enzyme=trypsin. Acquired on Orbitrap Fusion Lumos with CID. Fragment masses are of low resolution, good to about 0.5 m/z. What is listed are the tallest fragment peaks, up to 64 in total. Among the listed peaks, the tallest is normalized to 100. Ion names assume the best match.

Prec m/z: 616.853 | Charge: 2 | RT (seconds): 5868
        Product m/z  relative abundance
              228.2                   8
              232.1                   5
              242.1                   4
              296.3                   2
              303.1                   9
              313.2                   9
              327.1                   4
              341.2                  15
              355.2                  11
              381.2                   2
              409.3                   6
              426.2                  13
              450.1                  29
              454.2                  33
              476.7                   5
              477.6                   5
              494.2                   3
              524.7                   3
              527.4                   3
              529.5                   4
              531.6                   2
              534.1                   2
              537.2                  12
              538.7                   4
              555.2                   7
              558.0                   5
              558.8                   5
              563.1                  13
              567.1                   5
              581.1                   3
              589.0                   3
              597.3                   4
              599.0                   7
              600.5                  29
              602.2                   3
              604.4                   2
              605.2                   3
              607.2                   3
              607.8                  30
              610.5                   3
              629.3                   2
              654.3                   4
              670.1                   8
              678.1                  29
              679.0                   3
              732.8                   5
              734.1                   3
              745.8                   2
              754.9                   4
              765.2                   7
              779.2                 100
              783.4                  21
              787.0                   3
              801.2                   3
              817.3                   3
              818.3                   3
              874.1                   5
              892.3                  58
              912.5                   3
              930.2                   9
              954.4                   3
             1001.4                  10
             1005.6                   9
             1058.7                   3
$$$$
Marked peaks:
mz,ion
779.2,y7
892.3,y8
454.2,b5
607.8,precursor-H2O²⁺
678.1,y6
450.1,y4
783.4,b8
341.2,b4
563.1,y5
426.2,a5
537.2,b6-H2O
1001.4,b10
313.2,a4
1005.6,y9
303.1,y3
930.2,b9
670.1,b7
228.2,b3
555.2,b6
232.1,y2
679.0,y6 iso1
Best hit: VGALLTDIFAGR [0.99]
Modified residues: none
Molecular formula: C56H93N15O16
Calculated monoisotopic mass: 1231.6925 Da
Matched intensity: 69%
Backbone bonds with an ion: 8 of 11
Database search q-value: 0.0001
Measured neutral mass: 1231.691 Da